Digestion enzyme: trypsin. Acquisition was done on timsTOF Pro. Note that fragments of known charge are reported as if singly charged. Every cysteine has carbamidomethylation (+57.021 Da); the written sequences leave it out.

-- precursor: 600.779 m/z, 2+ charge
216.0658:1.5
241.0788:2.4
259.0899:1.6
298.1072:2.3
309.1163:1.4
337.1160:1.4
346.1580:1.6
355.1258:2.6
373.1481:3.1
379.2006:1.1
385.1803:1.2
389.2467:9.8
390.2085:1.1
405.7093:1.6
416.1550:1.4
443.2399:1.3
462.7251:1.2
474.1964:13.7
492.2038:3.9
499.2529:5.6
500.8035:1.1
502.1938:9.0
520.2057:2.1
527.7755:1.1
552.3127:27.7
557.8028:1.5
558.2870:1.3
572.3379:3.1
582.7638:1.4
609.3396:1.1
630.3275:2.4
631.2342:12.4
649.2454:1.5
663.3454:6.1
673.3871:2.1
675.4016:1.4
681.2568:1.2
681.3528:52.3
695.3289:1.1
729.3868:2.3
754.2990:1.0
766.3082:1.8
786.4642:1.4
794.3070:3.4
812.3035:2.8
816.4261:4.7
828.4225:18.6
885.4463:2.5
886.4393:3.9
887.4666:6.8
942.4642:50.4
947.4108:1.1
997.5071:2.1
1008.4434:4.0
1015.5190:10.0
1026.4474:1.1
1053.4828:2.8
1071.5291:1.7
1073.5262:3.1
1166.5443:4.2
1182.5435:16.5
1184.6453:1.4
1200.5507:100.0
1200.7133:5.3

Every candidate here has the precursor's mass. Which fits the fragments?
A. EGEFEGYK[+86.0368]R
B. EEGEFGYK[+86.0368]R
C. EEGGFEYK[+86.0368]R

The answer is C, EEGGFEYK[+86.0368]R.

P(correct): 90%
Annotation: 241.08 (b2-H2O), 259.09 (b2), 298.11 (b3-H2O), 355.13 (b4-H2O), 389.25 (y2), 405.71 (y5-H2O^2), 462.73 (y7-H2O^2), 492.20 (a5), 502.19 (b5-H2O), 520.21 (b5), 552.31 (y3), 631.23 (b6-H2O), 649.25 (b6), 663.35 (y4-H2O), 681.35 (y4), 794.31 (b7-H2O), 812.30 (b7), 828.42 (y5), 885.45 (y6), 942.46 (y7), 1008.44 (b8-H2O), 1026.45 (b8), 1053.48 (y8-H2O), 1071.53 (y8), 1200.55 (precursor)